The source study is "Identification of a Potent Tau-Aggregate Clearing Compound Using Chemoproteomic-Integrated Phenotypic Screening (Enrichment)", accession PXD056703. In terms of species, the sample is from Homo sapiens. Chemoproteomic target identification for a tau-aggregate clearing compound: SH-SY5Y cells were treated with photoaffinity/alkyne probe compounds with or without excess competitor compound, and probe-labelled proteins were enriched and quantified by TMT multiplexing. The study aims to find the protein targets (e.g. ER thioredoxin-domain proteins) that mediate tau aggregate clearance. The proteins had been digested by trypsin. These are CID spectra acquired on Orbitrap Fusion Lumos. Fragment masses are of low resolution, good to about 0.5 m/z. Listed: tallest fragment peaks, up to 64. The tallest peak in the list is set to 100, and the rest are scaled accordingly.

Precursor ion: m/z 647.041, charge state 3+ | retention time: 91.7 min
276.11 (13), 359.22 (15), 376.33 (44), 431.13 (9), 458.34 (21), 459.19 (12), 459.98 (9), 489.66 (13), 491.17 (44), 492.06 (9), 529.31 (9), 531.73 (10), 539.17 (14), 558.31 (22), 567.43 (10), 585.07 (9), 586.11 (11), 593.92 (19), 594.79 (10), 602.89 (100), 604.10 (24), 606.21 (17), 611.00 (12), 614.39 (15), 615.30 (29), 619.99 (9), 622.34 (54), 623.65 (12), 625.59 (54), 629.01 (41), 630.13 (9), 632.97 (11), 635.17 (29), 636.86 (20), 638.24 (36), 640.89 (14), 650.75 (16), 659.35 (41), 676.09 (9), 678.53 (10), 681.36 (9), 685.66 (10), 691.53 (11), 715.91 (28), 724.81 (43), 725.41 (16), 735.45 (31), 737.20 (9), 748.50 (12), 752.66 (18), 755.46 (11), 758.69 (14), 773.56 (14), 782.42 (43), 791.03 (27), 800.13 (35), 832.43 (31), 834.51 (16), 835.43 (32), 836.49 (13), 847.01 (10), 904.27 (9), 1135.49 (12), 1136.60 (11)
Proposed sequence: K[+229.1629]YNILGTNAIMDK[+229.1629]
Assignment confidence: good, 95%
Also possible: -
Formula: C81[13C]8H149N19[15N]2O24S; Theoretical neutral mass: 1938.1014 Da; Bond coverage: 7 of 12; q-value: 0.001; Source protein: Heterogeneous nuclear ribonucleoprotein U-like protein 1 (HNRNPUL1, Q9BUJ2); Position in protein: 449-461; Precursor neutral mass: 1938.101 Da; Residues the ladder does not order: K1-N3, L5-N8
Annotation: 376.33 (y1), 491.17 (y2), 492.06 (y2 isotope), 567.43 (b8^2), 602.89 (b9^2), 622.34 (y3), 635.17 (b3), 659.35 (b10^2), 724.81 (b11^2), 735.45 (y4), 748.50 (b4), 773.56 (b12-H2O^2), 782.42 (b12^2)